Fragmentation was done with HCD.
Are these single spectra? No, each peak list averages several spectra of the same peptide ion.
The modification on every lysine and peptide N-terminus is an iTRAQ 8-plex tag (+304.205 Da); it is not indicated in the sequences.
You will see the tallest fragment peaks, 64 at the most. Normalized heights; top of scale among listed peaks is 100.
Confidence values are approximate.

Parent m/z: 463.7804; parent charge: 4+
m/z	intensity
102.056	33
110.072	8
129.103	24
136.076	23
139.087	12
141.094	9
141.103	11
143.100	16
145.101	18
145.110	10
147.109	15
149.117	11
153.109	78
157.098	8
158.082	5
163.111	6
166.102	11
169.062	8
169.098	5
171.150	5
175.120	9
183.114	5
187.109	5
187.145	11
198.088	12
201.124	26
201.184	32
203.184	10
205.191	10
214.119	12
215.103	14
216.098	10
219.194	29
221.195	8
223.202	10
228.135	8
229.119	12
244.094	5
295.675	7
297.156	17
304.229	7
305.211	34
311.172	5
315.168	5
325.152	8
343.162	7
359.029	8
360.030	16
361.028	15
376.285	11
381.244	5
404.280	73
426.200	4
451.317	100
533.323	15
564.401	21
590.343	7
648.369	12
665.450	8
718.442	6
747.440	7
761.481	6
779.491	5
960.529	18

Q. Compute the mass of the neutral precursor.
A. Neutral mass: 1851.092 Da; formula: (m/z − 1.00728) × 4.

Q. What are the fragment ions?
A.
mz,ion
451.32,y1+
564.40,y2+
665.45,y3+
779.49,y4+
404.28,b1+
533.32,b2+
590.34,b3+
960.53,b7+
761.48,y4-H2O+
381.24,y4-H2O++
376.29,a1+
214.12,int GGV
244.09,int EGG
343.16,int DLN
102.06,immonium E
305.21,whole tag

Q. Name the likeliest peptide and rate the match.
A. VEGGVVDLNTLK - confident, 99%